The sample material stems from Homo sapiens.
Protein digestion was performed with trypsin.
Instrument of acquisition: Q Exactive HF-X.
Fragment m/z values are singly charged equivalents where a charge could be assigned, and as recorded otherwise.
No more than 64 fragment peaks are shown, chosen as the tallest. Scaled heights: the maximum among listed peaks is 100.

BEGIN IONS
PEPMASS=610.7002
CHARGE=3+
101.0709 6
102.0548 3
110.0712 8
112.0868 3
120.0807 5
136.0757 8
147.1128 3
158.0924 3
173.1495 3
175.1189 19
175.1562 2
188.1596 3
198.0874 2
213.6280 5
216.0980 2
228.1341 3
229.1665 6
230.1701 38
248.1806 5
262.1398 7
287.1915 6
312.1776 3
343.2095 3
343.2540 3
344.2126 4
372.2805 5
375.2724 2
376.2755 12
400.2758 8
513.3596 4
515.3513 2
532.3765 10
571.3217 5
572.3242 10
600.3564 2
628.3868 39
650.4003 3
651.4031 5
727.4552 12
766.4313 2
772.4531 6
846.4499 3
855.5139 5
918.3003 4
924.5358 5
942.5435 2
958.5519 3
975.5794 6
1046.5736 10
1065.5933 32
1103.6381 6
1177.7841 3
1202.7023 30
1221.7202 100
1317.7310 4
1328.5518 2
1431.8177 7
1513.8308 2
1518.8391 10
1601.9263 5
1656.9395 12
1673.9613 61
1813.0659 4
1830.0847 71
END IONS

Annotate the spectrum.
y1 (175.1189), y2 (532.3765), y6 (975.5794), y7 (1103.6381), y8 (1202.7023), y9 (1317.7310), y11 2+ (772.4531), b1 (287.1915), b2 (400.2758), b3 (513.3596), b4 (628.3868), b5 (727.4552), b6 (855.5139), b7 (942.5435), y1-NH3 (158.0924), y2-NH3 (515.3513), y6-NH3 (958.5519), b7-H2O (924.5358), a2 (372.2805), parent (1830.0847), imm Q (101.0709), imm E (102.0548), imm R-NH3 (112.0868), cleaved tag (230.1701)

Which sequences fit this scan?
1. [TMT6plex]-GILDVQSVQEK[TMT6plex]R 99%

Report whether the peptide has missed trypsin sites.
Total missed: 1 (after K11).

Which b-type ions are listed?
b1, b2, b3, b4, b5, b6 and b7.

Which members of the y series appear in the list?
y1, y2, y6, y7, y8, y9 and y11.